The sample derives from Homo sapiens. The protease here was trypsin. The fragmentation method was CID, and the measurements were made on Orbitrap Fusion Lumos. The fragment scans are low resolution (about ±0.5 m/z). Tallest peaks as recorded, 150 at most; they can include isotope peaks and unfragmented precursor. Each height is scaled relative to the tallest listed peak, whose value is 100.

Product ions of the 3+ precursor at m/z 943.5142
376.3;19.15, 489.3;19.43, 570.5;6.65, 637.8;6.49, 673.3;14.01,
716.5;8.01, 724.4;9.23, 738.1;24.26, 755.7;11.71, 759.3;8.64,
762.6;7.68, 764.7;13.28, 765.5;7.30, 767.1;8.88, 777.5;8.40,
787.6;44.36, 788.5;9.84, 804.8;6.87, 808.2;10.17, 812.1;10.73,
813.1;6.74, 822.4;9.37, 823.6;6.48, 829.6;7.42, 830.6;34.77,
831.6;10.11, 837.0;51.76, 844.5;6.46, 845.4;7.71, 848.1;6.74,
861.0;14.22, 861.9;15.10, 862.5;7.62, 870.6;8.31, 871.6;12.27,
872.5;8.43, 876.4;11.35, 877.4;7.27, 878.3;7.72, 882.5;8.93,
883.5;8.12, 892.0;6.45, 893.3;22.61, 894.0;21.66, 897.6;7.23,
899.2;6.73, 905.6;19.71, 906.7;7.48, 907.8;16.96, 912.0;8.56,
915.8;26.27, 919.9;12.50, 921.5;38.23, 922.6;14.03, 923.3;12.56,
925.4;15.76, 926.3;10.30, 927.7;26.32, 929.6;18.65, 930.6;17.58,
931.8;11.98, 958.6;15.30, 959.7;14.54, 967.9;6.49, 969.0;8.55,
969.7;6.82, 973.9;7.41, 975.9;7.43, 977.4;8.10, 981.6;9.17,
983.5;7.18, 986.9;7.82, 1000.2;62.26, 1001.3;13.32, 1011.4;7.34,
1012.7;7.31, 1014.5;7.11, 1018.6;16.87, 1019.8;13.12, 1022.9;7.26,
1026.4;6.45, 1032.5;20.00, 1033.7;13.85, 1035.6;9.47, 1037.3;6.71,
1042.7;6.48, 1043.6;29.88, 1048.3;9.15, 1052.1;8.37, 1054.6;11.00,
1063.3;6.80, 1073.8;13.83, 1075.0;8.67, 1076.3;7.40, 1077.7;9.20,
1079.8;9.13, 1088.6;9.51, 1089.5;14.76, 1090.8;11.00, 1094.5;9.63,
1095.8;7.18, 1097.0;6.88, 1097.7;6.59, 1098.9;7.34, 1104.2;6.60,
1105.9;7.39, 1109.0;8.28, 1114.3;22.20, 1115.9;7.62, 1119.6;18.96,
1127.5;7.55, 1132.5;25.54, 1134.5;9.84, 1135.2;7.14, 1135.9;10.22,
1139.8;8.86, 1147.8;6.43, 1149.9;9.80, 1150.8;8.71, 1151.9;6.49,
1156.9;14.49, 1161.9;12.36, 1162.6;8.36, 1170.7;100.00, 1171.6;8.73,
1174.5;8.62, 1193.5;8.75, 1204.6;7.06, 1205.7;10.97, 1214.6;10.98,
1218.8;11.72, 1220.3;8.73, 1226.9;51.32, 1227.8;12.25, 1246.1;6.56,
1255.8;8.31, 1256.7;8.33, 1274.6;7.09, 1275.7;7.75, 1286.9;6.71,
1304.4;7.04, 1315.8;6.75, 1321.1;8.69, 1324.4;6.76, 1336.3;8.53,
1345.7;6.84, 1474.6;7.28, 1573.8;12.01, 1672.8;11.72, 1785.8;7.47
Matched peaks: 1170.7: b19(2+), 1000.2: b16(2+), 837.0: b13(2+), 1226.9: b20(2+), 787.6: b12(2+), 830.6: y5, 1043.6: y7, 738.1: b11(2+), 1114.3: b18(2+), 489.3: y2, 376.3: y1, 929.6: y6, 673.3: b10(2+), 1573.8: b12, 1672.8: b13, 831.6: y5+i, 1088.6: b8, 1035.6: y16(2+), 759.3: b5, 1255.8: y9, 716.5: y4, 1785.8: b14, 1474.6: b11, 1274.6: b9, 1345.7: b10
Likeliest peptide: [+229.1629]-DAPMDSIEWAEVVINVNNILK[+229.1629]
Probability: 90%
Elemental formula: C121[13C]8H208N28[15N]2O38S; Calculated mass: 2827.5196 Da; Matched intensity: 32%; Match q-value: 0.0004; Protein: Nuclear pore complex protein Nup133 (NUP133, Q8WUM0); Species: Homo sapiens; Stretches of unproven order: D1-D5, S6-E8